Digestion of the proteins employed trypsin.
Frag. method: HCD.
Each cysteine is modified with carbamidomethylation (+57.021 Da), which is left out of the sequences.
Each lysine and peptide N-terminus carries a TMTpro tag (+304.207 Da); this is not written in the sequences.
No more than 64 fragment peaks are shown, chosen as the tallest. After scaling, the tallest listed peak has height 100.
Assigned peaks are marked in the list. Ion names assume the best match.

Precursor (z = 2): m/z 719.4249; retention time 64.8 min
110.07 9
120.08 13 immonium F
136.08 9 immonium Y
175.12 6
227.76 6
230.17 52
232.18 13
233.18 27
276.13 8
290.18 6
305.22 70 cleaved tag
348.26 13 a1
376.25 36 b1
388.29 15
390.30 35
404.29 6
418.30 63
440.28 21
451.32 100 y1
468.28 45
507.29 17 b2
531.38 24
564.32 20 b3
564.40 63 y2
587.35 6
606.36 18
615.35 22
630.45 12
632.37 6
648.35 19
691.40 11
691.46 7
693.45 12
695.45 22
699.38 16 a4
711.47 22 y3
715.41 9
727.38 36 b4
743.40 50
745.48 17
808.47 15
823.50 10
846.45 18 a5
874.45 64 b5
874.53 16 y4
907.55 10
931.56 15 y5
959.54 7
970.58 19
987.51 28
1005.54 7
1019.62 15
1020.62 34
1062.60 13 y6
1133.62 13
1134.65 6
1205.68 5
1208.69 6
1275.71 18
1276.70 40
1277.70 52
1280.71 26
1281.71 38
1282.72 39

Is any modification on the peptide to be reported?
Negative.

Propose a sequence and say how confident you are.
AMGYFLK (very high)